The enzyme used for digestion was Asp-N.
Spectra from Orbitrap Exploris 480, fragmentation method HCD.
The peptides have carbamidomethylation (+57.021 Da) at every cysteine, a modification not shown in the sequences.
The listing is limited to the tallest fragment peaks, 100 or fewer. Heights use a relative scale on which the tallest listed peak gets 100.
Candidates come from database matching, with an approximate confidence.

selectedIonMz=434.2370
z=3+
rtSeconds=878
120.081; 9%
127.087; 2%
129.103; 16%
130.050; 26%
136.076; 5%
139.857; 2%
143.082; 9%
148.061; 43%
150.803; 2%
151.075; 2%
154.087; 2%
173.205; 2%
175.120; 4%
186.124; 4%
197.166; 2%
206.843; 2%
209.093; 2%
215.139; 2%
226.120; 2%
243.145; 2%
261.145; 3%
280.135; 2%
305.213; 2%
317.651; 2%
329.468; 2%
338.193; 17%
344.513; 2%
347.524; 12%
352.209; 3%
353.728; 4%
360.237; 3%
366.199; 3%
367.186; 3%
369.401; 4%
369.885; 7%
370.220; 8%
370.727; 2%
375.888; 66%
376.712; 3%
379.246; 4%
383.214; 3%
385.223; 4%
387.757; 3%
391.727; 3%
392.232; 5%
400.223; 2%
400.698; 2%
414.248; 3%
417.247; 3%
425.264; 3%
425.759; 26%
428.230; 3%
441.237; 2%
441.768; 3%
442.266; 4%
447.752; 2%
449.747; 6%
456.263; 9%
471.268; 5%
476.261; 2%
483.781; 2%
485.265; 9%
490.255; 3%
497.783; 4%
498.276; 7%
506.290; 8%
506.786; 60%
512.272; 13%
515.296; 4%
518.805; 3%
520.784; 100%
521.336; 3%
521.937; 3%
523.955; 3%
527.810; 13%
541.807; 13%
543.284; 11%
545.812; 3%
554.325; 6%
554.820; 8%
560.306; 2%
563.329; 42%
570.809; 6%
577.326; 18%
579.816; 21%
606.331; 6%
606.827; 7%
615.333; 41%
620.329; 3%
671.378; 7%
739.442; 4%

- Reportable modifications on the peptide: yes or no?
  Nope.

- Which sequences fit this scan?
  - AAERKARQELE - 99%

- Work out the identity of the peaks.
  {"130.050": "y1-H2O", "143.082": "b2", "148.061": "y1", "261.145": "y2", "392.232": "b7++", "414.248": "internal ERK", "428.230": "b4", "447.752": "b8-NH3++", "456.263": "b8++", "506.290": "y8-H2O++", "506.786": "y8-NH3++", "512.272": "b9-NH3++", "515.296": "y8++", "520.784": "b9++", "570.809": "y9-H2O++", "577.326": "b10++", "579.816": "y9++", "606.331": "y10-H2O++", "606.827": "y10-NH3++", "615.333": "y10++"}

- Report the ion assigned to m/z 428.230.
  Ion: b4. m/z: 428.230. Corresponds to the first 4 residues (AAER), charge 1+.